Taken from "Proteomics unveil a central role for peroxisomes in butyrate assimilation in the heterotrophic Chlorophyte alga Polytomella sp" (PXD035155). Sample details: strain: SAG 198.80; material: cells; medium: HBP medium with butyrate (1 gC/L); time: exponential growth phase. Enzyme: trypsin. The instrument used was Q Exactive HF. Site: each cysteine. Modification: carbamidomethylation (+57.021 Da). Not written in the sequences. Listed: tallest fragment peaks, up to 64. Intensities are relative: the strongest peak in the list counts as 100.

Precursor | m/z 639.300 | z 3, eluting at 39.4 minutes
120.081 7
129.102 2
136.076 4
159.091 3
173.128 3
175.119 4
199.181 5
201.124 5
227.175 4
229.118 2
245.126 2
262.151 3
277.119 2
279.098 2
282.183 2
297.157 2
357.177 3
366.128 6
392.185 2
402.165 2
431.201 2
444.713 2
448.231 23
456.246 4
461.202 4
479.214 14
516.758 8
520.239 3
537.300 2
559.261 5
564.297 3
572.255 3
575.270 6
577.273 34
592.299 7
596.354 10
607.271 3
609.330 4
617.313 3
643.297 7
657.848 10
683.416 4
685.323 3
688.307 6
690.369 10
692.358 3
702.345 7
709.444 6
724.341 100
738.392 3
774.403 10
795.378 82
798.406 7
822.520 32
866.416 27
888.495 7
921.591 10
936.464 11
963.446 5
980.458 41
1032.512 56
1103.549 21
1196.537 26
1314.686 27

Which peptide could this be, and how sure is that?
LSYDLQSENAAFEWSR - 99%

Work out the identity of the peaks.
- F immonium, 120.081
- Y immonium, 136.076
- W immonium, 159.091
- a2, 173.128
- y1, 175.119
- b2, 201.124
- int(DL), 229.118
- y2-NH3, 245.126
- y2, 262.151
- int(FE), 277.119
- int(YD), 279.098
- int(DLQ), 357.177
- int(SYD), 366.128
- int(YDL), 392.185
- int(SENA), 402.165
- y3-NH3, 431.201
- y3, 448.231
- b4-H2O, 461.202
- b4, 479.214
- int(YDLQ), 520.239
- y4-H2O, 559.261
- y4, 577.273
- b5, 592.299
- b6-H2O, 702.345
- y5, 724.341
- y6, 795.378
- y7, 866.416
- y8, 980.458
- y10, 1196.537

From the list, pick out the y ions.
y1, y2, y3, y4, y5, y6, y7, y8 and y10.